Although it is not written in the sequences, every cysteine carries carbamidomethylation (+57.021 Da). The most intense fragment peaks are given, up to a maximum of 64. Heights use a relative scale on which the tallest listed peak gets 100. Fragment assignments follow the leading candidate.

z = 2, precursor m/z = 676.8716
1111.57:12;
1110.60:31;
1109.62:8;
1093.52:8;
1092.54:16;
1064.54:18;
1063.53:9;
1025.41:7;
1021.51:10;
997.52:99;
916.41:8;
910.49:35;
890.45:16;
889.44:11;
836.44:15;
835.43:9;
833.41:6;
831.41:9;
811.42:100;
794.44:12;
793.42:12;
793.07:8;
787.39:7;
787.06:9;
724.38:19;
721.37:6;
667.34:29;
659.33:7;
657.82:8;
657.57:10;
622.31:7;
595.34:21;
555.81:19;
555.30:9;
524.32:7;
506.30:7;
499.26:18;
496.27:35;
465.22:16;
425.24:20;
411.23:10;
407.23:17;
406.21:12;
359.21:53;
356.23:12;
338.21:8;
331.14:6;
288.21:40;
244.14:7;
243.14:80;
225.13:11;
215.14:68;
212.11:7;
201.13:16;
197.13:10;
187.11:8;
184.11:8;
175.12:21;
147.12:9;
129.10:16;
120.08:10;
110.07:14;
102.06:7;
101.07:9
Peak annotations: y(1) +R = 175.12, y(3) +PS = 359.21, y(4) +H = 496.27, y(5) +V = 595.34, y(6) +E = 724.38, y(7) +S = 811.42, y(7)^2+ = 406.21, y(8) +V = 910.49, y(9) +S = 997.52, y(9)^2+ = 499.26, y(10) +I = 1110.60, y(10)^2+ = 555.81, b(2) +EL = 243.14, b(3) +I = 356.23, b(2)-H2O = 225.13, b(3)-H2O = 338.21, b(4)-H2O = 425.24, b(5)-H2O = 524.32, a(1) = 102.06, a(2) = 215.14, internal SV = 187.11, internal IS = 201.13, H immonium = 110.07
Proposed sequence: ELISVSEVHPSR
Estimated probability: 99%
Could also be: none close
Modifications: none
Calculated monoisotopic mass: 1351.7096 Da
Matched intensity: 61%
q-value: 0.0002
Precursor neutral mass: 1351.729 Da
Cleavage: one end was not made by the enzyme

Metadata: Origin (species): Homo sapiens. Experimental condition: strain: HK-2; material: cells. The peptides result from digestion with trypsin. Fragmentation was carried out by HCD, with Q Exactive as the instrument.